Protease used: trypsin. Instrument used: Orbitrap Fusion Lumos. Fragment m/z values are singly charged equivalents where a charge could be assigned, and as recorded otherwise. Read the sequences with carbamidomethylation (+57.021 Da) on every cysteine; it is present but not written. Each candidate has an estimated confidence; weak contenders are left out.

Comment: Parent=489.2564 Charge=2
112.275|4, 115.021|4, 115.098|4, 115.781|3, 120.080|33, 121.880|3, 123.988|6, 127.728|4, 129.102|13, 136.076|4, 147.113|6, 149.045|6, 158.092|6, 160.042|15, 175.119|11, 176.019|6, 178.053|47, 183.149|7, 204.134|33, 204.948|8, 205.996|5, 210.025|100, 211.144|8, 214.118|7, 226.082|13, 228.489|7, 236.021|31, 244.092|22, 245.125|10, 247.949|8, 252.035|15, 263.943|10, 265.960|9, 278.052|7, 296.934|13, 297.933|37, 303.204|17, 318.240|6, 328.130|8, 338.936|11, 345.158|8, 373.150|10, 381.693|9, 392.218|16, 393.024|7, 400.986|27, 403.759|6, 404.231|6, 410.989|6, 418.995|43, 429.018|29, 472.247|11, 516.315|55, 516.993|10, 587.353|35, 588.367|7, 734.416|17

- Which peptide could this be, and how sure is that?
  ENFAGGVVGK
Confidence: confident, 99%

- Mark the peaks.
  120.080 [F immonium] | 129.102 [y1-H2O+] | 147.113 [y1+] | 204.134 [y2+] | 214.118 [internal GGV] | 226.082 [b2-H2O+] | 244.092 [b2+] | 303.204 [y3+] | 373.150 [b3-H2O+] | 516.315 [y6+] | 587.353 [y7+] | 734.416 [y8+]

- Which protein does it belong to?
  ADAM metalloprotease (Meltrin, Q6QU65), residues 363 to 372.

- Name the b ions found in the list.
  b2.

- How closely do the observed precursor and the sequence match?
  The mass error is +0.5 ppm, as the calculated m/z is 489.2562.

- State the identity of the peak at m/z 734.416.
  The ion observed at m/z 734.416 is y8+. It represents the last 8 residues (FAGGVVGK), charge 1+.